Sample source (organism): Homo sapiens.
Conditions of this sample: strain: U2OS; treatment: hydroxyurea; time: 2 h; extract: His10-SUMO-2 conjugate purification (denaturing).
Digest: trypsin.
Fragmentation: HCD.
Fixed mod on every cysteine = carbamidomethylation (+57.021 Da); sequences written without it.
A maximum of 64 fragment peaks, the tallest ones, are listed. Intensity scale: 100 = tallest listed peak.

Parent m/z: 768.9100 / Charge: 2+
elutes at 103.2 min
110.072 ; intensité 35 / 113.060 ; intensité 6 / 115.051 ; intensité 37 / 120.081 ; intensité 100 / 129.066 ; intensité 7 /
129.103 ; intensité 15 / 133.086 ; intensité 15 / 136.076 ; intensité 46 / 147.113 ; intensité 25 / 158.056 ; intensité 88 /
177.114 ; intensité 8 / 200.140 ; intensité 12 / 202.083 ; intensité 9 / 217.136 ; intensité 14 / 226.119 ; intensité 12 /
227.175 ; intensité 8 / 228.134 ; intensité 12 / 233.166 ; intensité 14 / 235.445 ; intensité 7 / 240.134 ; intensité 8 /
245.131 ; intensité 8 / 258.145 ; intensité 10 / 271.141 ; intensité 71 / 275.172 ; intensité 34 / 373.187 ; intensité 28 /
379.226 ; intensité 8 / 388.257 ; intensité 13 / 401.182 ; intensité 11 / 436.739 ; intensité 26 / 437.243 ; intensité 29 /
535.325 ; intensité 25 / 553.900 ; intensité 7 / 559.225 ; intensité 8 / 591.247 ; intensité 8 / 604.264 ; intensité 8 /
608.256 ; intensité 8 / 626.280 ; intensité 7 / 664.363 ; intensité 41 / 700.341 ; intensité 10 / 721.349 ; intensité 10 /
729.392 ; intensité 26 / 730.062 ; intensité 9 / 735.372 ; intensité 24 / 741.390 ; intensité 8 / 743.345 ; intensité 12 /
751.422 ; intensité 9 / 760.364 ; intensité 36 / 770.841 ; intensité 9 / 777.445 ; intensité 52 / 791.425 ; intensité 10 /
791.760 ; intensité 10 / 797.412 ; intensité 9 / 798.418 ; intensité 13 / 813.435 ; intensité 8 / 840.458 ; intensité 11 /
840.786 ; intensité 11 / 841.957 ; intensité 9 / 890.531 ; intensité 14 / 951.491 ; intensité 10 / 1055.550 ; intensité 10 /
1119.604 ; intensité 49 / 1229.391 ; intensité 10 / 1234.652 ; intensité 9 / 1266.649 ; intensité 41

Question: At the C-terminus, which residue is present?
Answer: Lysine, written K.

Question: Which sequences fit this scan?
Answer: (+43.01)-NLFDNLIEFLQK
Probability correct: 99%

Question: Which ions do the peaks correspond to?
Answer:
  120.081 Imm-F
  129.103 y1-18
  147.113 y1
  158.056 b1
  200.140 int NL-28
  227.175 int LI
  228.134 int NL
  258.145 y2-17
  271.141 b2
  275.172 y2
  388.257 y3
  401.182 b3-17
  535.325 y4
  664.363 y5
  743.345 b6-17
  760.364 b6
  777.445 y6
  890.531 y7
  1119.604 y9